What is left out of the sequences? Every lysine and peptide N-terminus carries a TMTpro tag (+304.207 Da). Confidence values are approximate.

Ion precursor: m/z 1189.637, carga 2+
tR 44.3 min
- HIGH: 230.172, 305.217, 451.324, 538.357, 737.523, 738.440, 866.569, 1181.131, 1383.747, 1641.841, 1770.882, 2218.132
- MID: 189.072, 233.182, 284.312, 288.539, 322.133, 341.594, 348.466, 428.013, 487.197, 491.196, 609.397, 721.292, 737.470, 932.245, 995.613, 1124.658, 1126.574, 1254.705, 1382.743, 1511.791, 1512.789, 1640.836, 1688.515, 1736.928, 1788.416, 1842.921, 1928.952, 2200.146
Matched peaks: whole tag (305.217); y1 (451.324); y2 (538.357); y3 (609.397); b1 (737.523); y4 (738.440); b2 (866.569); b3 (995.613); b4 (1124.658); precursor-NH3^2 (1181.131); b6 (1382.743); b7 (1511.791); b7+i (1512.789); b8 (1640.836); b8+i (1641.841)
Top candidate: KEEEEEEEEASK
ID confidence: almost certain, 99%
Modified residues: only the fixed ones | Molecular formula: C82[13C]21H167N17[15N]6O39 | Monoisotopic mass: 2377.2318 Da | Backbone bonds with an ion: 10 of 11 | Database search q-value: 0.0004 | Source protein: Alpha-internexin (Ina, P46660) | Species: Mus musculus | Measured neutral mass: 2377.259 Da

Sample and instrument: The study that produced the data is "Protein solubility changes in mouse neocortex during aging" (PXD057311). Sample origin: Mus musculus. Cleavage enzyme: trypsin. The measurements used Orbitrap Exploris 480 as the mass spectrometer and HCD for fragmentation.